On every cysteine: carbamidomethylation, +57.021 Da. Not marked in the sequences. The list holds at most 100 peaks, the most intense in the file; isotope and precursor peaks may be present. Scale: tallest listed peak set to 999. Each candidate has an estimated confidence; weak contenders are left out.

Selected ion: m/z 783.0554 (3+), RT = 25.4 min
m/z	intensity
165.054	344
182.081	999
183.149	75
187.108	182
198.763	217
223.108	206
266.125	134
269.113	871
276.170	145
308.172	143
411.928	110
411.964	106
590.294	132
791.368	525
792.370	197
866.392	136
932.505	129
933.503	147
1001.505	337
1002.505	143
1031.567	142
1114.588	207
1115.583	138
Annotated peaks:
- 182.081: y1
- 269.113: y2
- 590.294: b6
- 791.368: b9
- 1001.505: b11
- 1114.588: b12
- 187.108: int(VS)
- 266.125: int(AHG)
- 276.170: int(FK)
- 308.172: int(VAH)
- 792.370: b9 13C
- 1002.505: b11 13C
- 1115.583: b12 13C
Leading candidate: AAFKGDSGGPLLCNNVAHGIVSY
Certainty: fairly confident
Modifications: only the fixed ones | Molecular formula: C103H159N29O32S | Calculated mass: 2346.1427 Da | Error: +0.7 ppm | Explained intensity: 72% | Bonds covered: 6 of 22 | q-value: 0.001 | Protein: Cathepsin G (CTSG, P08311) | Protein positions: 195-217 | Cleavage: one end was not made by the enzyme | Order not shown by the fragments: A1-D6, S7-G9, P10-L11, C13-V21

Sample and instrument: Species of origin: Homo sapiens. Protease used: trypsin. Spectra from Q Exactive.